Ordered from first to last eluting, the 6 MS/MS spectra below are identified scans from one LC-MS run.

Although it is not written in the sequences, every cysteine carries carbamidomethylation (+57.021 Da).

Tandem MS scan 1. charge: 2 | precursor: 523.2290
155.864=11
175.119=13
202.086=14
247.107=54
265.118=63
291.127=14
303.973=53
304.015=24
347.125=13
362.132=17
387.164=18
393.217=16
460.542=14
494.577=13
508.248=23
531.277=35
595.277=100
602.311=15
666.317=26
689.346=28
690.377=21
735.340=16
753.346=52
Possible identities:
#1 EYSASDM[Oxidation]VK: secure, 99%
Modifications: oxidation on M7
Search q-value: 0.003
Protein match: WD repeat domain 1 (wdr1, Q7ZVQ3)
Location: 397-405
Annotated peaks: 393.22 = y3, 508.25 = y4, 595.28 = y5, 666.32 = y6, 753.35 = y7, 531.28 = y5-CH4SO, 689.35 = y7-CH4SO, 735.34 = y7-H2O, 362.13 = b3-H2O, 265.12 = a2

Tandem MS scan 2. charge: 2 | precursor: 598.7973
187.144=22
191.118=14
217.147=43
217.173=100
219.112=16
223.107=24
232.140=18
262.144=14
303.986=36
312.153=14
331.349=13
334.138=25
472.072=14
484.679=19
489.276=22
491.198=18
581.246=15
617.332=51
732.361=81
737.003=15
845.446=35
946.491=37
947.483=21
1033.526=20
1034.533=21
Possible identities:
#1 YSTLDQVQSR: secure, 99%
Modifications: none
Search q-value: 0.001
Protein match: Gephyrin (gphna, A0A8M9PKR1)
Location: 360-369
Annotated peaks: 489.28 = y4, 617.33 = y5, 732.36 = y6, 845.45 = y7, 946.49 = y8, 1033.53 = y9, 334.14 = b3-H2O, 223.11 = a2, 1034.53 = y9 iso1

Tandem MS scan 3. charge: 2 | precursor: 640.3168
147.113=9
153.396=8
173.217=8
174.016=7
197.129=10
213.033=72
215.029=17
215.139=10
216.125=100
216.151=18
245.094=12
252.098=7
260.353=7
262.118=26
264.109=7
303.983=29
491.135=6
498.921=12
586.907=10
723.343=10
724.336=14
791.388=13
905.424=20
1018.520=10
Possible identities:
#1 FNLNNSSQVEK: probable, 90%
Modifications: none
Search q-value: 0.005
Protein match: Serine/threonine-protein phosphatase 6 regulatory subunit 2 isoform X1 (ppp6r2b, A0AC58HWN3)
Location: 5-15
Annotated peaks: 147.11 = y1, 791.39 = y7, 1018.52 = y9, 262.12 = b2, 905.42 = b8, 245.09 = b2-NH3

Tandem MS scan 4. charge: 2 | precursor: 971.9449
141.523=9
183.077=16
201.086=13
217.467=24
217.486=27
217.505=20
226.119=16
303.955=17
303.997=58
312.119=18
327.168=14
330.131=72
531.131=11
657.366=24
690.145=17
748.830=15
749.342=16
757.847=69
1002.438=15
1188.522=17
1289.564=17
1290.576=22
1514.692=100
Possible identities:
#1 EAEVPQTWDDDGTQPVR: probable, 90%
Modifications: none
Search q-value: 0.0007
Protein match: Myc box-dependent-interacting protein 1 (bin1a, A0A8M3B2G2)
Location: 395-411
Annotated peaks: 657.37 = y6, 1002.44 = y9, 1188.52 = y10, 1289.56 = y11, 1514.69 = y13, 757.85 = y13 2+, 201.09 = b2, 330.13 = b3, 748.83 = y13-H2O 2+, 749.34 = y13-NH3 2+, 183.08 = b2-H2O, 312.12 = b3-H2O, 226.12 = int. PQ, 327.17 = int. PQT, 1290.58 = y11 iso1

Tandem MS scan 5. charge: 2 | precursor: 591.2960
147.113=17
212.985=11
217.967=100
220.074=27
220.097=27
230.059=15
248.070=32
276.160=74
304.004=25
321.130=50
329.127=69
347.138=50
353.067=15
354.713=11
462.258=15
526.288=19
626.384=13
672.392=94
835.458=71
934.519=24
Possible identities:
#1 CSVYPLSLDK: secure, 99%
Modifications: only the fixed ones
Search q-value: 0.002
Annotated peaks: 147.11 = y1, 462.26 = y4, 672.39 = y6, 835.46 = y7, 934.52 = y8, 248.07 = b2, 347.14 = b3, 230.06 = b2-H2O, 329.13 = b3-H2O, 220.07 = a2, 526.29 = int. PLSLD

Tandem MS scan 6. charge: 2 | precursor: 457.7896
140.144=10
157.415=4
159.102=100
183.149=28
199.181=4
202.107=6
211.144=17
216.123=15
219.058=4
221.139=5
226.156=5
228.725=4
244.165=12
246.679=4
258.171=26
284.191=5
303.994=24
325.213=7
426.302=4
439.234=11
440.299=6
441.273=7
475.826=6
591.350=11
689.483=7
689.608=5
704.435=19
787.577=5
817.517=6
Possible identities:
#1 PLIVFTPK: probable, 85%
Modifications: none
Annotated peaks: 244.17 = y2, 591.35 = y5, 704.44 = y6, 817.52 = y7, 211.14 = b2, 226.16 = y2-H2O, 183.15 = a2

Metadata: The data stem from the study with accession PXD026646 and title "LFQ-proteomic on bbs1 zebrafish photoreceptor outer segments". Biological source: Danio rerio. Outer segments isolated from dissected retinae, sucrose gradient enrichment, iST kit digestion (trypsin), iRT spike-in; nanoLC C18 (M-Class) on Q Exactive HF-X, DDA top20 HCD, label-free quantification. Experimental condition: material: photoreceptor outer segments (retina); genotype: wild type sibling; time: adult, 5 months; extract: sucrose gradient enriched outer segments. The protease here was trypsin. The fragments were produced by HCD.